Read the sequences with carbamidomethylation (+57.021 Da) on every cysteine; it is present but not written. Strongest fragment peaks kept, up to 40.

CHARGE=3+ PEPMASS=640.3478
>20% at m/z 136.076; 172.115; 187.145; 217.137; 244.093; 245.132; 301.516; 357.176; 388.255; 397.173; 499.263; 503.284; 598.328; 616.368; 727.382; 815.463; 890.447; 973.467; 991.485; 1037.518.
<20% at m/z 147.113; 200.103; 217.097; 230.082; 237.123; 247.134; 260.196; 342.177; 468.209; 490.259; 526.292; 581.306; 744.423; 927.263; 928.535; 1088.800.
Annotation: y1 = 147.113, y2 = 260.196, y4 = 388.255, y5 = 503.284, y6 = 616.368, y7 = 744.423, y8 = 815.463, y9 = 928.535, b5 = 499.263, b6 = 598.328, b7 = 727.382, b8 = 890.447, b9 = 991.485, b6-NH3 = 581.306, b9-H2O = 973.467, int(AQ) = 200.103, int(DGA) = 244.093, int(NQV) = 342.177, int(QVE) = 357.176, Imm-Y = 136.076
Peptide call: KAGNQVEYTLAQLDGALK - almost certain, 99%
Mods: none; Elemental formula: C84H139N23O28; Theoretical neutral mass: 1918.0160 Da; Precursor mass error: +2.9 ppm; Matched intensity: 64%; Bond coverage: 12 of 17; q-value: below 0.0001

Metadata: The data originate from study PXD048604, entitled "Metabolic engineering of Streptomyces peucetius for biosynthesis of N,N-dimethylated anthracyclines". This sample is of Streptomyces peucetius subsp. caesius origin. Cleaved with trypsin. MS/MS on Q Exactive HF, fragmentation by HCD.